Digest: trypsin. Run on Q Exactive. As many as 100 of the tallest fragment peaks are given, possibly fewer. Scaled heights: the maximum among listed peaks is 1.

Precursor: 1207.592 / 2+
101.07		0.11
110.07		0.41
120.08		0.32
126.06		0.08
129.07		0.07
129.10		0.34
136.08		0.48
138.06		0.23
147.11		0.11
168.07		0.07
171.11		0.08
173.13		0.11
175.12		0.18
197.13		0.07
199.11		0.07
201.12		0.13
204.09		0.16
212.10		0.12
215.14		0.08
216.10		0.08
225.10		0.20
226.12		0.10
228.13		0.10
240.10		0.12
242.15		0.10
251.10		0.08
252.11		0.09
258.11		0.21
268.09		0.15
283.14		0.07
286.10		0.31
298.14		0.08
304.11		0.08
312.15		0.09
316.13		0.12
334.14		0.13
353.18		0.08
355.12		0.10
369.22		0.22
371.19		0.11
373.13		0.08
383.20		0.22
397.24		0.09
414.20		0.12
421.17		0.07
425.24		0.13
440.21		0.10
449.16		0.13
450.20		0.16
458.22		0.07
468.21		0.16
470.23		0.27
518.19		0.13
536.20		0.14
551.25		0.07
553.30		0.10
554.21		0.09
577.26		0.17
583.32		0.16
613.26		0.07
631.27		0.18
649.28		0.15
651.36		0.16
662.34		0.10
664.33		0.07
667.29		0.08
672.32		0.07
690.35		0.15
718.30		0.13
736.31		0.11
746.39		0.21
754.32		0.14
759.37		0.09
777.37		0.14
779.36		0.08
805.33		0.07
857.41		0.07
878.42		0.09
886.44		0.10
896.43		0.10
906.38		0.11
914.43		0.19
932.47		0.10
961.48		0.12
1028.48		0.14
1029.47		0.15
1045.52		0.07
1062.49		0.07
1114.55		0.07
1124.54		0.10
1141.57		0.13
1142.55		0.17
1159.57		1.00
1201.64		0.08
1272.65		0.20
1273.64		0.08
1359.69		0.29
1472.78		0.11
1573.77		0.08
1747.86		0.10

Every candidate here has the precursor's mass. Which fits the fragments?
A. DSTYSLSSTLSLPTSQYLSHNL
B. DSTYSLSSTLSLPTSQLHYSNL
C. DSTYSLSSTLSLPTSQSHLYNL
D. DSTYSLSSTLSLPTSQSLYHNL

It's A: DSTYSLSSTLSLPTSQYLSHNL. Counting the matched b and y ions gives 14 for A, 11 for B, 11 for C and 12 for D.

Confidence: confident, 99%
Fragment assignments:
y3: 383.20
y4: 470.23
y5: 583.32
y6: 746.39
y8: 961.48
y10: 1159.57
y11: 1272.65
y12: 1359.69
y13: 1472.78
y16: 1747.86
b3: 304.11
b5: 554.21
b6: 667.29
b7: 754.32
y2-H2O: 228.13
y7-NH3: 857.41
y10-H2O: 1141.57
y10-NH3: 1142.55
b3-H2O: 286.10
b4-H2O: 449.16
b5-H2O: 536.20
b6-H2O: 649.28
b7-H2O: 736.31
internal-PTSQ: 414.20
internal-PTSQY: 577.26
internal-PTSQYL: 690.35
immonium Q: 101.07
immonium H: 110.07
immonium Y: 136.08